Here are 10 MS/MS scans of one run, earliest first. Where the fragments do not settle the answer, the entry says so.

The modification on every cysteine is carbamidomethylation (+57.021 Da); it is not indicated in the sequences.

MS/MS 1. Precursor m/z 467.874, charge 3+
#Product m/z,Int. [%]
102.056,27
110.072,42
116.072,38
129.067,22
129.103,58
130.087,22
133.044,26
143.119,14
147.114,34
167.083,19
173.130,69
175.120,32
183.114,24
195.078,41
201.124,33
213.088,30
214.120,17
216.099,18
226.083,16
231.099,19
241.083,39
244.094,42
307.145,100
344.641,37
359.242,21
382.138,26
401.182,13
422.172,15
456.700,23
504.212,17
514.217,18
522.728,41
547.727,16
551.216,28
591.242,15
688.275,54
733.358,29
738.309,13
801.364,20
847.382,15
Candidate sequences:
  EEVN[Deamidated]QIHEDCK (prob. 55%)
  EEVNQ[Deamidated]IHEDCK (prob. 40%)
Positional isomers that this scan does not fully resolve.
Observed mass: 1400.600 Da
Annotation under the best match:
* 102.056 = a1
* 110.072 = imm H
* 129.103 = y1-H2O
* 130.087 = y1-NH3
* 133.044 = imm C(cam)
* 147.114 = y1
* 216.099 = N[Deamidated]Q-CO internal
* 231.099 = a2
* 241.083 = b2-H2O
* 244.094 = N[Deamidated]Q internal
* 307.145 = y2
* 344.641 = y5 2+
* 382.138 = HED internal
* 401.182 = y6 2+
* 422.172 = y3
* 456.700 = y7-NH3 2+
* 514.217 = y8-NH3 2+
* 522.728 = y8 2+
* 551.216 = y4
* 688.275 = y5
* 801.364 = y6

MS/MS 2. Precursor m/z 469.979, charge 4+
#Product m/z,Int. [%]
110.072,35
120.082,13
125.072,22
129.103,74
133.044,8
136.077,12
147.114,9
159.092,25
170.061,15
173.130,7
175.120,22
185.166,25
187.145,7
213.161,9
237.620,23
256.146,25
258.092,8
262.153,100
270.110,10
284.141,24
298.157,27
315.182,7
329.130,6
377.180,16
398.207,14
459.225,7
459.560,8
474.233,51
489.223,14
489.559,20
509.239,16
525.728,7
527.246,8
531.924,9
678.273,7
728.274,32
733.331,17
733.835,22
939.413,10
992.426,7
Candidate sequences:
  PWKPGDKEPCAHPN[Deamidated]SR (prob. 90%)
Monoisotopic mass: 1875.8686 Da | Observed mass: 1875.887 Da
Annotation:
* 110.072 = imm H
* 133.044 = imm C(cam)
* 159.092 = imm W
* 175.120 = y1
* 237.620 = y4 2+
* 256.146 = a2
* 258.092 = PC internal
* 262.153 = y2
* 270.110 = PGD internal
* 284.141 = b2
* 315.182 = WK internal
* 329.130 = PCA internal
* 377.180 = y3
* 398.207 = KPGD internal
* 474.233 = y4
* 489.223 = y13 3+
* 489.559 = y13 3+ 13C
* 525.728 = y9-H2O 2+
* 527.246 = PGDKE internal
* 531.924 = y14 3+
* 678.273 = PCAHPN[Deamidated] internal
* 733.331 = y13 2+
* 733.835 = y13 2+ 13C
* 939.413 = y8

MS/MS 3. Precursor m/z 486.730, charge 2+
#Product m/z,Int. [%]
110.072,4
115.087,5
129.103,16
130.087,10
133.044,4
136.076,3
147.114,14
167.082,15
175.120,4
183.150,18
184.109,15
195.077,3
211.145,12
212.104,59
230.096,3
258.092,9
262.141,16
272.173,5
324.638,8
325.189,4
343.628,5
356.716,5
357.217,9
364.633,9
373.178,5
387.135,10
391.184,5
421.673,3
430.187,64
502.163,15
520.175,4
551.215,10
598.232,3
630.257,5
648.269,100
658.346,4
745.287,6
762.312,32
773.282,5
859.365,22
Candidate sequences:
  LPNPCEDK (prob. 99%)
Monoisotopic mass: 971.4382 Da | Observed mass: 971.445 Da
Annotation:
* 129.103 = y1-H2O
* 130.087 = y1-NH3
* 133.044 = imm C(cam)
* 147.114 = y1
* 183.150 = a2
* 184.109 = PN-CO internal
* 211.145 = b2
* 212.104 = PN internal
* 230.096 = PC-CO internal
* 258.092 = PC internal
* 262.141 = y2
* 324.638 = y5 2+
* 325.189 = b3
* 373.178 = y3-H2O
* 387.135 = PCE internal
* 391.184 = y3
* 421.673 = y7-NH3 2+
* 430.187 = y7 2+
* 502.163 = PCED internal
* 551.215 = y4
* 598.232 = PNPCE internal
* 630.257 = y5-H2O
* 648.269 = y5
* 745.287 = y6-NH3
* 762.312 = y6
* 859.365 = y7

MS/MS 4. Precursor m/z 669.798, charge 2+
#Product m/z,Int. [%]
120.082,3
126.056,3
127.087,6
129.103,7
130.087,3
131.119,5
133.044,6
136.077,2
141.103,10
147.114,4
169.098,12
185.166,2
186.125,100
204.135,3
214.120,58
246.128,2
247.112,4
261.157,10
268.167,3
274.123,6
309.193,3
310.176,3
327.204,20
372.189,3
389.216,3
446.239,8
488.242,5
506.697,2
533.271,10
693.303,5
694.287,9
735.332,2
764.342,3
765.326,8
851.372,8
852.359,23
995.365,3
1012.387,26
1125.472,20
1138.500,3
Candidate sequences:
  NVLCSACSGQ[Deamidated]GGK (prob. 99%)
Monoisotopic mass: 1337.5704 Da | Observed mass: 1337.581 Da
Annotation:
* 129.103 = y1-H2O
* 130.087 = y1-NH3
* 133.044 = imm C(cam)
* 147.114 = y1
* 186.125 = a2
* 204.135 = y2
* 214.120 = b2
* 246.128 = LC-CO internal
* 261.157 = y3
* 274.123 = LC internal
* 309.193 = b3-H2O
* 310.176 = b3-NH3
* 327.204 = b3
* 372.189 = y4-H2O
* 506.697 = y10 2+
* 694.287 = y7
* 765.326 = y8
* 852.359 = y9
* 995.365 = y10-NH3
* 1012.387 = y10
* 1125.472 = y11

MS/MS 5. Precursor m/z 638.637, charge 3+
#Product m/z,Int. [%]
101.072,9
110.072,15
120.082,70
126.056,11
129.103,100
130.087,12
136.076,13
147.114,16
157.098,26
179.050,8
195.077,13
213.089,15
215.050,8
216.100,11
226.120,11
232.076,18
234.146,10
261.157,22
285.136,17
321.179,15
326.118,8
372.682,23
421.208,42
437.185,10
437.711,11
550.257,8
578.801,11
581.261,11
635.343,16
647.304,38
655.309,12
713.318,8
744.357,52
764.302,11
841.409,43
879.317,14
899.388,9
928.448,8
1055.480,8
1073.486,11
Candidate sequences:
  GVNTVFHCASPPPSSN[Deamidated]NK (prob. 85%)
  GVNTVFHCASPPPSSNN[Deamidated]K (prob. 5%)
Positional isomers that this scan does not fully resolve.
Monoisotopic mass: 1912.8738 Da | Observed mass: 1912.889 Da
Annotation under the best match:
* 110.072 = imm H
* 120.082 = imm F
* 129.103 = a2
* 130.087 = y1-NH3
* 147.114 = y1
* 157.098 = b2
* 216.100 = NT internal
* 232.076 = CA internal
* 261.157 = y2
* 285.136 = FH internal
* 372.682 = y7 2+
* 421.208 = y8 2+
* 550.257 = y5
* 581.261 = PPPSSN[Deamidated] internal
* 647.304 = y6
* 713.318 = y13-H2O 2+
* 744.357 = y7
* 841.409 = y8
* 928.448 = y9
* 1055.480 = b10-H2O
* 1073.486 = b10

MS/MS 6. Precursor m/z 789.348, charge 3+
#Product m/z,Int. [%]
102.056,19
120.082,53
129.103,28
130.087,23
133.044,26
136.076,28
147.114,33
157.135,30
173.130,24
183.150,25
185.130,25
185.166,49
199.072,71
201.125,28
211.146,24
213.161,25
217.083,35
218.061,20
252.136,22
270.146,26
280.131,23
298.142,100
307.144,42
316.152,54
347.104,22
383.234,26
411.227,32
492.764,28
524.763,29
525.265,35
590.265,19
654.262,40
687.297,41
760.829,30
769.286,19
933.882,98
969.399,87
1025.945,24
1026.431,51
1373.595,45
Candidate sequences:
  ESVLAGCEFPLHQEN[Deamidated]SEMCK (prob. 98%)
Monoisotopic mass: 2365.0025 Da | Observed mass: 2365.022 Da
Annotation:
* 102.056 = a1
* 120.082 = imm F
* 129.103 = y1-H2O
* 130.087 = y1-NH3
* 133.044 = imm C(cam)
* 147.114 = y1
* 157.135 = LA-CO internal
* 183.150 = PL-CO internal
* 185.130 = LA internal
* 185.166 = VL-CO internal
* 199.072 = b2-H2O
* 211.146 = PL internal
* 213.161 = VL internal
* 217.083 = b2
* 218.061 = GC internal
* 298.142 = b3-H2O
* 307.144 = y2
* 316.152 = b3
* 347.104 = GCE internal
* 411.227 = b4-H2O
* 654.262 = y5
* 687.297 = y11 2+
* 760.829 = y12 2+
* 769.286 = y6
* 933.882 = y15 2+
* 969.399 = y16 2+
* 1025.945 = y17 2+
* 1373.595 = y11

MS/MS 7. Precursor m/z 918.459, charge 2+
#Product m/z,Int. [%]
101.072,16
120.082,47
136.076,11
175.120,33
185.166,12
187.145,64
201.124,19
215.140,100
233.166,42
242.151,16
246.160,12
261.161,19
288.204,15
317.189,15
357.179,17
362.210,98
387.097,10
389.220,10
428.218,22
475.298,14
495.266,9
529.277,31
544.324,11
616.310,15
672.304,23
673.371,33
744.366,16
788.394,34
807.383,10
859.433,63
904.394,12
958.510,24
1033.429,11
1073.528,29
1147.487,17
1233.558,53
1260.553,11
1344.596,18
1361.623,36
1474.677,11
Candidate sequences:
  TLFIQCDVADQ[Deamidated]QQLR (prob. 90%)
Monoisotopic mass: 1834.8883 Da | Observed mass: 1834.903 Da
Annotation:
* 101.072 = imm Q
* 120.082 = imm F
* 175.120 = y1
* 187.145 = a2
* 215.140 = b2
* 233.166 = LF-CO internal
* 242.151 = IQ internal
* 261.161 = LF internal
* 288.204 = y2
* 362.210 = b3
* 389.220 = FIQ internal
* 475.298 = b4
* 544.324 = y4
* 672.304 = y11-H2O 2+
* 673.371 = y5
* 788.394 = y6
* 859.433 = y7
* 958.510 = y8
* 1073.528 = y9
* 1233.558 = y10
* 1344.596 = y11-NH3
* 1361.623 = y11

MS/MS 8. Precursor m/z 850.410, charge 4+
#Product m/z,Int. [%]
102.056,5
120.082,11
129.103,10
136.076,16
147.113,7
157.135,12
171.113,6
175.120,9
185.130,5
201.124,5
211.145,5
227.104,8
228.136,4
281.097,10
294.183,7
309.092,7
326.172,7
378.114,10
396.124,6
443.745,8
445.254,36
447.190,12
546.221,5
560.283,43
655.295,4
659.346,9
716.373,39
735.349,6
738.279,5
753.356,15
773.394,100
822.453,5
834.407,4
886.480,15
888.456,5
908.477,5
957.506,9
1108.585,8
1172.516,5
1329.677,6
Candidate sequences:
  CFSIDN[Deamidated]PGYEPEVVAVHPGGDTVAIGGVDGNVR (prob. 90%)
Monoisotopic mass: 3397.5885 Da | Observed mass: 3397.611 Da
Annotation:
* 102.056 = imm E
* 120.082 = imm F
* 136.076 = imm Y
* 157.135 = AI-CO internal
* 171.113 = VA internal
* 175.120 = y1
* 185.130 = AI internal
* 201.124 = SI internal
* 227.104 = EP internal
* 228.136 = IGG internal
* 326.172 = PEV internal
* 443.745 = y9 2+
* 445.254 = y4
* 447.190 = PGYE internal
* 560.283 = y5
* 659.346 = y6
* 716.373 = y7
* 738.279 = b6
* 773.394 = y8
* 886.480 = y9
* 957.506 = y10
* 1329.677 = y14

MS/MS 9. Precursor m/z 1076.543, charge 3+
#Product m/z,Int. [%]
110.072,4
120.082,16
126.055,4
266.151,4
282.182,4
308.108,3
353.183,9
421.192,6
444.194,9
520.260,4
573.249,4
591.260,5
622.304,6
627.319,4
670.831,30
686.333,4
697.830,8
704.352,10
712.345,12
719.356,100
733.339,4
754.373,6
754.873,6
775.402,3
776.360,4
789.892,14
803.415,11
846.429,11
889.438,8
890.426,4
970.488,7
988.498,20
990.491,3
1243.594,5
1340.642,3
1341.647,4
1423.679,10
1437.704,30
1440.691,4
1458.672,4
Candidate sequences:
  VLSSSGSEAAVPSVCFLVPPPNQEAQ[Deamidated]EAVTR (prob. 60%)
  none of these (prob. 40%)
Observed mass: 3226.607 Da
Annotation:
* 120.082 = imm F
* 282.182 = b3-H2O
* 308.108 = CF internal
* 421.192 = CFL internal
* 444.194 = PSVC internal
* 520.260 = VCFL internal
* 591.260 = PSVCF internal
* 622.304 = y11 2+
* 670.831 = y12 2+
* 704.352 = y6
* 719.356 = y13 2+
* 775.402 = y7
* 889.438 = b10
* 970.488 = b11-H2O
* 988.498 = b11
* 1243.594 = y11
* 1340.642 = y12
* 1341.647 = y12 13C
* 1437.704 = y13

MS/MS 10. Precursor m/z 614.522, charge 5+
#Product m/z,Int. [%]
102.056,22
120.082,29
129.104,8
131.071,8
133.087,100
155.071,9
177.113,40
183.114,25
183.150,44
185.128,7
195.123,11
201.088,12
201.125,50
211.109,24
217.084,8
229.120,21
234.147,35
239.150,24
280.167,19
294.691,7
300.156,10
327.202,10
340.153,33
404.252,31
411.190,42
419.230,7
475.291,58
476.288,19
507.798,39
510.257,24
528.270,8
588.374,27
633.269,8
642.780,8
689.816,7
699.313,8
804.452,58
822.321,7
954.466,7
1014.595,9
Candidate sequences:
  EVEAVIPDHCIFASNTSALPISEIAAVSK (prob. 90%)
Monoisotopic mass: 3067.5536 Da | Observed mass: 3067.574 Da
Annotation:
* 102.056 = a1
* 120.082 = imm F
* 129.104 = y1-H2O
* 185.128 = AL internal
* 201.088 = EA internal
* 201.125 = a2
* 211.109 = b2-H2O
* 217.084 = SE internal
* 229.120 = b2
* 234.147 = y2
* 294.691 = y6 2+
* 300.156 = VEA internal
* 340.153 = b3-H2O
* 404.252 = y4
* 411.190 = b4-H2O
* 419.230 = IFAS internal
* 475.291 = y5
* 507.798 = y10 2+
* 510.257 = b5-H2O
* 528.270 = b5
* 588.374 = y6
* 804.452 = y8
* 1014.595 = y10

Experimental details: This one is from Homo sapiens. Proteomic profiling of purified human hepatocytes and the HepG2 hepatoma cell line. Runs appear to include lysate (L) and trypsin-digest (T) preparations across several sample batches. The protease here was trypsin. Precursors were fragmented using HCD.